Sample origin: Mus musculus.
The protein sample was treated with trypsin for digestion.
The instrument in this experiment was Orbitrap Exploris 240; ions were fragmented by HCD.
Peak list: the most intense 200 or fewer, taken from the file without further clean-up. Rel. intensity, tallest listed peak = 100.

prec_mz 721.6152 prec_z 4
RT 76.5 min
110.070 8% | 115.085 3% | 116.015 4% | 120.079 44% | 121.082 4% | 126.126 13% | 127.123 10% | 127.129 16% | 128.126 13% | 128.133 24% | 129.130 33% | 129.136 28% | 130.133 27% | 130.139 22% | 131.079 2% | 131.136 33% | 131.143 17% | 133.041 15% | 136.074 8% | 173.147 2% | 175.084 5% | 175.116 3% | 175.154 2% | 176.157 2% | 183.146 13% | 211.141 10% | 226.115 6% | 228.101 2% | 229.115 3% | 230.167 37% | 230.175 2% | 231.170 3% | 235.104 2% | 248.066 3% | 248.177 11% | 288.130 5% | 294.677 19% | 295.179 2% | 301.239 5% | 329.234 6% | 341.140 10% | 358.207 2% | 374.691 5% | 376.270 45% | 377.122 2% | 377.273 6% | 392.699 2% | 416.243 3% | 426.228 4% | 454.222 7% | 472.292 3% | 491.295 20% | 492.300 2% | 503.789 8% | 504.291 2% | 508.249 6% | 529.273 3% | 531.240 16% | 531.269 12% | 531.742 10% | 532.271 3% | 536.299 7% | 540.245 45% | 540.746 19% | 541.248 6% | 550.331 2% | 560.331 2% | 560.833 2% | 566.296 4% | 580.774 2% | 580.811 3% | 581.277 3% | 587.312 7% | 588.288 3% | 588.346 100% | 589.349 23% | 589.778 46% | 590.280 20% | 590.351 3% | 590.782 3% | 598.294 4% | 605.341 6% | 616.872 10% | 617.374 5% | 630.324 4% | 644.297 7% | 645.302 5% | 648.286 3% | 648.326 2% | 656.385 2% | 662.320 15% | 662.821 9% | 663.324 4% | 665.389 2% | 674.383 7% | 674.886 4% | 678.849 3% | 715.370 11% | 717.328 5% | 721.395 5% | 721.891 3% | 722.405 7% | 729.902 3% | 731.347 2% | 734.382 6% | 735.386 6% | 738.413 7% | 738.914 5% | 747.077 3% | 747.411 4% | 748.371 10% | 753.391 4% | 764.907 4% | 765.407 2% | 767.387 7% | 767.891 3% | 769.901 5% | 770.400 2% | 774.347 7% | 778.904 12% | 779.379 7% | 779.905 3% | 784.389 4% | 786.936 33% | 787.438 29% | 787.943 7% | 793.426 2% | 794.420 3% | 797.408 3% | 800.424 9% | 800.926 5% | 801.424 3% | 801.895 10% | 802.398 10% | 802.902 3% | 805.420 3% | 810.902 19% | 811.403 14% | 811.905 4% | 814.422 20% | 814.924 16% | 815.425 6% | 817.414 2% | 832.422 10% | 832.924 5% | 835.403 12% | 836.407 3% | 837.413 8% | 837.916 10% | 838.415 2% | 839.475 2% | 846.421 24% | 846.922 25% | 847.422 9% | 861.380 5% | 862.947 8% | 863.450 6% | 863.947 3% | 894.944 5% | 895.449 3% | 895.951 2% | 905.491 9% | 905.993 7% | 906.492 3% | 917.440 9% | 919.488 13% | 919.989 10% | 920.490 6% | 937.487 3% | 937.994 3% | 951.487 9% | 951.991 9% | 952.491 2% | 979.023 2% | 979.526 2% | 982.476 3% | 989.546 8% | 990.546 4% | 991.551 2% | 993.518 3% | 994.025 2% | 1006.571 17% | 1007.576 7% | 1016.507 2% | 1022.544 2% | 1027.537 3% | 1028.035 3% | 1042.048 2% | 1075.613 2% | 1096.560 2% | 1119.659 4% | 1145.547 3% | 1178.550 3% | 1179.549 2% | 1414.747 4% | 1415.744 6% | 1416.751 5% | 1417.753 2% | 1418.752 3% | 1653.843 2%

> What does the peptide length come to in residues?
Length: 21 residues.

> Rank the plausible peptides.
[TMT6plex]-VFEEM[Oxidation]ASRQPISAPLFSC[Carbamidomethyl]PDK[TMT6plex] - 99%

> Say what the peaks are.
m/z 376.27: y1
m/z 491.30: y2
m/z 588.35: y3
m/z 294.68: y3^2
m/z 748.37: y4
m/z 374.69: y4^2
m/z 835.40: y5
m/z 982.48: y6
m/z 329.23: b1
m/z 605.34: b3
m/z 734.38: b4
m/z 598.29: b8^2
m/z 662.32: b9^2
m/z 767.39: b11^2
m/z 810.90: b12^2
m/z 846.42: b13^2
m/z 894.94: b14^2
m/z 951.49: b15^2
m/z 731.35: y4-NH3
m/z 588.29: y8-NH3^2
m/z 817.41: b5-CH4SO
m/z 1178.55: b8-NH3
m/z 589.78: b8-NH3^2
m/z 801.90: b12-H2O^2
m/z 837.41: b13-H2O^2
m/z 837.92: b13-NH3^2
m/z 1016.51: b16-NH3^2
m/z 301.24: a1
m/z 183.15: internal PI-CO
m/z 211.14: internal PI
m/z 226.12: internal QP
m/z 235.10: internal FS
m/z 248.07: internal SC[Carbamidomethyl]
m/z 358.21: internal PLF
m/z 426.23: internal QPIS
m/z 120.08: F immonium
m/z 133.04: C(cam) immonium
m/z 230.17: whole tag
m/z 126.13: tag reporter
m/z 127.12: tag reporter
m/z 127.13: tag reporter
m/z 128.13: tag reporter
m/z 128.13: tag reporter
m/z 129.13: tag reporter
m/z 129.14: tag reporter
m/z 130.13: tag reporter
m/z 130.14: tag reporter
m/z 131.14: tag reporter
m/z 131.14: tag reporter
m/z 121.08: F immonium isotope
m/z 231.17: whole tag isotope
m/z 295.18: y3^2 isotope
m/z 377.27: y1 isotope
m/z 492.30: y2 isotope
m/z 589.35: y3 isotope
m/z 590.28: b8-NH3^2 isotope
m/z 590.35: y3 2nd isotope
m/z 590.78: b8-NH3^2 2nd isotope
m/z 662.82: b9^2 isotope
m/z 663.32: b9^2 2nd isotope
m/z 767.89: b11^2 isotope
m/z 802.40: b12-H2O^2 isotope
m/z 802.90: b12-H2O^2 2nd isotope
m/z 811.40: b12^2 isotope
m/z 811.91: b12^2 2nd isotope
m/z 836.41: y5 isotope
m/z 838.42: b13-NH3^2 isotope
m/z 846.92: b13^2 isotope
m/z 847.42: b13^2 2nd isotope
m/z 895.45: b14^2 isotope
m/z 895.95: b14^2 2nd isotope
m/z 951.99: b15^2 isotope
m/z 952.49: b15^2 2nd isotope
m/z 1179.55: b8-NH3 isotope